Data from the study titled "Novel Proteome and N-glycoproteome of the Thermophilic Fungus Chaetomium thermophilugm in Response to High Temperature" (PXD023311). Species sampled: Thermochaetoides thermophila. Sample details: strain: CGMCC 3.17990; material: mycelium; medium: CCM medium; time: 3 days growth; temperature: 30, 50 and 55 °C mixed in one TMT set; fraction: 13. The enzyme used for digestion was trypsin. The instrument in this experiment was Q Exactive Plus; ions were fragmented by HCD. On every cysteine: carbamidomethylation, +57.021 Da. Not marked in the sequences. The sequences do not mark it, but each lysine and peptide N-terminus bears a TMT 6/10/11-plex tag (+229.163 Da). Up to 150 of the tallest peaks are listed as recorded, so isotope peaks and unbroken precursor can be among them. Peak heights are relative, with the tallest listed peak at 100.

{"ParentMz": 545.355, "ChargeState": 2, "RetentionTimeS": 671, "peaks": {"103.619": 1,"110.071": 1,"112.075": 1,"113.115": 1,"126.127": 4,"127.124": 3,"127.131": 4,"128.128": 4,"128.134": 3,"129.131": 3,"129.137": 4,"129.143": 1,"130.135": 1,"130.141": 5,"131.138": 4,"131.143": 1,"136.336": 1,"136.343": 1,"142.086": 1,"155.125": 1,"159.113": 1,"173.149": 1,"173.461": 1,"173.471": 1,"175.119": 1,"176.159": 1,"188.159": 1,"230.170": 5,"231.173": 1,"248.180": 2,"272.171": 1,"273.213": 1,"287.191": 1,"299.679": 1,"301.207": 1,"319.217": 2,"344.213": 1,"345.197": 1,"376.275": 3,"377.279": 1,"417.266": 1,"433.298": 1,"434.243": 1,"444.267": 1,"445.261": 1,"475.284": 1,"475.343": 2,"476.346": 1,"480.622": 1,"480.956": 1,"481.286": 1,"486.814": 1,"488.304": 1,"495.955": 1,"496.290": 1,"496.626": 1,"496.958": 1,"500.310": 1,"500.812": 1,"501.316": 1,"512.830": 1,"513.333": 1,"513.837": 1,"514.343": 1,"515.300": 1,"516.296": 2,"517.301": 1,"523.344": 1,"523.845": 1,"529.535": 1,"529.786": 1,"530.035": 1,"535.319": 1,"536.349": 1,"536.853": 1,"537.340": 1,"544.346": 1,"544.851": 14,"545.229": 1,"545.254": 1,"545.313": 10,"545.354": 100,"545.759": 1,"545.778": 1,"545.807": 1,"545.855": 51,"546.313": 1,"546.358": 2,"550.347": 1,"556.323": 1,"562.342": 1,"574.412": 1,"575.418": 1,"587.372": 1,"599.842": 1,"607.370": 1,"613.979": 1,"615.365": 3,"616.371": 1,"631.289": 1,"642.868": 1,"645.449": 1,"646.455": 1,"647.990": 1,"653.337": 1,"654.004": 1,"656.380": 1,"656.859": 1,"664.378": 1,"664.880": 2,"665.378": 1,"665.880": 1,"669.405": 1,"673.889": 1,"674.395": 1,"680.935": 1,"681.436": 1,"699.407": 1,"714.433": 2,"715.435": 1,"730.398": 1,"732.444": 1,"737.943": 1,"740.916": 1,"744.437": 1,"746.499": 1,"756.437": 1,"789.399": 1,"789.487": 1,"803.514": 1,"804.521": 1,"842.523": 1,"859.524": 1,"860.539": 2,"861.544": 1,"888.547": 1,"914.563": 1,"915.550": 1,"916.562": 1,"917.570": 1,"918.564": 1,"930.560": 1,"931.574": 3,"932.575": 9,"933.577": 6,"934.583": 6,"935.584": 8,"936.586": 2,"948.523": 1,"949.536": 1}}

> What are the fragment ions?
126.127 = tag reporter | 127.124 = tag reporter | 127.131 = tag reporter | 128.128 = tag reporter | 128.134 = tag reporter | 129.131 = tag reporter | 129.137 = tag reporter | 129.143 = tag reporter | 130.135 = tag reporter | 130.141 = tag reporter | 131.138 = tag reporter | 131.143 = tag reporter | 230.170 = tag ion | 231.173 = tag ion isotope | 287.191 = b1 | 344.213 = b2 | 376.275 = y1 | 377.279 = y1 isotope | 417.266 = a3 | 445.261 = b3 | 475.343 = y2 | 476.346 = y2 isotope | 488.304 = a4 | 516.296 = b4 | 517.301 = b4 isotope | 536.349 = prec-H2O++ | 536.853 = prec-H2O++ isotope | 545.354 = prec++ | 574.412 = y3 | 575.418 = y3 isotope | 587.372 = a5 | 615.365 = b5 | 616.371 = b5 isotope | 645.449 = y4 | 646.455 = y4 isotope | 714.433 = b6 | 715.435 = b6 isotope | 746.499 = y5 | 803.514 = y6 | 804.521 = y6 isotope

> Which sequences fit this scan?
GGTAVVK
Assignment confidence: near certain, 99%

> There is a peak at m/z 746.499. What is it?
The ion at m/z 746.499 is y5, corresponding to the last 5 residues (TAVVK), charge 1+.

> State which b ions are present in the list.
b1, b2, b3, b4, b5 and b6.

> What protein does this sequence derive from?
UBX domain-containing protein (CTHT_0069140, G0SH90, Chaetomium thermophilum), residues 359 to 365.

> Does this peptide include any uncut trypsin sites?
No missed cleavages.